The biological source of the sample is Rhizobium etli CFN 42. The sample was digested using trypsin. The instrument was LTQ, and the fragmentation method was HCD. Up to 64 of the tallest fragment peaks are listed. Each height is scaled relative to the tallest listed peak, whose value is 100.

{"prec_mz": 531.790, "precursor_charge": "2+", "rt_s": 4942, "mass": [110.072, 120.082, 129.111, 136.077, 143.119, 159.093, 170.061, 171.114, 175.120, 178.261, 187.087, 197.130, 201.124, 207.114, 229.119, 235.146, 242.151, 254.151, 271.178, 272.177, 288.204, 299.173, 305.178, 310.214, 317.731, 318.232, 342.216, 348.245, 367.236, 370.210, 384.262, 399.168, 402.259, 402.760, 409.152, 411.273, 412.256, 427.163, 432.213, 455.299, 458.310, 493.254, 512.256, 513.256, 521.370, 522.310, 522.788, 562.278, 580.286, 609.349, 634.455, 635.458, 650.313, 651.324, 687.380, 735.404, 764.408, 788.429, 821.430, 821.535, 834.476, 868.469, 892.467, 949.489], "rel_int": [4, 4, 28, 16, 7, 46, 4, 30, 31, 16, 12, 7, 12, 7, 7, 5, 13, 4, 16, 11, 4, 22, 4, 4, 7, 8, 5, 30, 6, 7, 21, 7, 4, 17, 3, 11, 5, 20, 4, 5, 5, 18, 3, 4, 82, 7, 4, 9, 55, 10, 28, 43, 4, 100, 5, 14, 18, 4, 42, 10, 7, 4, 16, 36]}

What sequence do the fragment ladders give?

Precursor record: m/z 531.790 | charge 2+ | neutral mass 1061.565 Da.

For the y series, read from the C-terminus and start from water plus a proton (19.018):
y1 175.120: +156.102 = R
y? 493.254: +318.134 = a gap that this step does not resolve
y? 580.286: +87.032 = S
y? 651.324: +71.038 = A
y? 764.408: +113.084 = L/I
y? 821.430: +57.022 = G
y? 892.467: +71.037 = A
y? 949.489: +57.022 = G
MH+ - last y ion: 113.08 = L/I

Starting from a proton (1.007), the b series reads from the N-terminus:
b2 171.114: +170.107 = maybe A + V, or G + L/I; order not shown
b3 242.151: +71.037 = A
b4 299.173: +57.022 = G
b5 412.256: +113.083 = L/I

Sequence with mass gaps: LGAGLAS<318.134>R. Read L as L or I.

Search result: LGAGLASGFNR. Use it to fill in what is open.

Gap 318.134 -> GFN (318.133)
Total: 1061.562 Da calculated, 1061.565 Da from the precursor.

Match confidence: confident, 99%
Assigned peaks: 651.324 y6, 580.286 y5, 821.430 y8, 949.489 y10, 175.120 y1, 171.114 b2, 299.173 b4, 384.262 a5, 764.408 y7, 493.254 y4, 271.178 a4, 892.467 y9, 242.151 b3, 562.278 y5-H2O, 143.119 a2, 412.256 b5, 120.082 immonium F, 522.788 precursor-H2O++